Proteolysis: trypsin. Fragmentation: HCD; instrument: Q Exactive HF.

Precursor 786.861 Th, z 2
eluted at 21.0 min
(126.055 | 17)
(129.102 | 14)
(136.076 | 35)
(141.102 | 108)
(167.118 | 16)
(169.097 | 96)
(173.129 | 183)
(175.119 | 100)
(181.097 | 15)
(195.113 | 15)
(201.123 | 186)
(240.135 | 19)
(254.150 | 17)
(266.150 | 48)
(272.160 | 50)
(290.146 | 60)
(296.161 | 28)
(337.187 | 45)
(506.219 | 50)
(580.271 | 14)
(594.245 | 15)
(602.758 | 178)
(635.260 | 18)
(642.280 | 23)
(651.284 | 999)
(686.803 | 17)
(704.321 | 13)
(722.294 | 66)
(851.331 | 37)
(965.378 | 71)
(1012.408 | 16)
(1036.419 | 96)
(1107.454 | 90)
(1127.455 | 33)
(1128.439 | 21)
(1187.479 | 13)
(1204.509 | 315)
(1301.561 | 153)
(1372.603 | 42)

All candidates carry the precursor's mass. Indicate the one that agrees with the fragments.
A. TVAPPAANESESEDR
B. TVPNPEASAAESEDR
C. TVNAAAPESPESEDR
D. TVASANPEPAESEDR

A.

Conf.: very strong, 99%
Assigned peaks: y12++ 651.284, y11 1204.509, b2 201.123, a2 173.129, y11++ 602.758, y12 1301.561, internal AP-CO 141.102, y1 175.119, y9 1036.419, internal AP 169.097, y10 1107.454, y8 965.378, y6 722.294, y2 290.146, y4 506.219, b3 272.160, internal APP 266.150, internal APPA 337.187, y13 1372.603, y7 851.331, y12-H2O++ 642.280, internal PAA 240.135, y5 635.260, y13++ 686.803, b3-H2O 254.150, internal PP-CO 167.118, internal PP 195.113, y11-NH3++ 594.245, internal PPAANE 580.271, y11-NH3 1187.479